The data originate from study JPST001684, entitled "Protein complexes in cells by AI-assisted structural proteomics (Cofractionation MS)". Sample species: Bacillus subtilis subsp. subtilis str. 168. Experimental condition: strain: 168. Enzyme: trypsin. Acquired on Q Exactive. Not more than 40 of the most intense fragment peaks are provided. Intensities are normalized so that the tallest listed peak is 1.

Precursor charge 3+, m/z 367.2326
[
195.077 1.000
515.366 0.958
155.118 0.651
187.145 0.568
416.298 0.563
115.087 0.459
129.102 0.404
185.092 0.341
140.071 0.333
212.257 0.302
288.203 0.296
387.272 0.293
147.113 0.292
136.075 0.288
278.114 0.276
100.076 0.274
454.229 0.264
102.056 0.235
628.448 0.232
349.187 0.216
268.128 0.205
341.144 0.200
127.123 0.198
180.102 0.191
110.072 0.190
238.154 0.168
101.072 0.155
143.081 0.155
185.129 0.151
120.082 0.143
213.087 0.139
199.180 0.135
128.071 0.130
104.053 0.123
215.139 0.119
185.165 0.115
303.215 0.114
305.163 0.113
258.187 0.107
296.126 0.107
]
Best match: QTELIVLRK [0.99]
Modified residues: none
Share of listed intensity explained: 33%
Backbone bonds with an ion: 5 of 8
Observed mass: 1098.676 Da
Stretches of unproven order: Q1-L4
Fragment matches: 147.113 [y1], 303.215 [y2], 416.298 [y3], 515.366 [y4], 258.187 [y4^2], 628.448 [y5], 129.102 [y1-18], 213.087 [b2-17], 341.144 [b3-18], 454.229 [b4-18], 101.072 [a1], 102.056 [E immonium]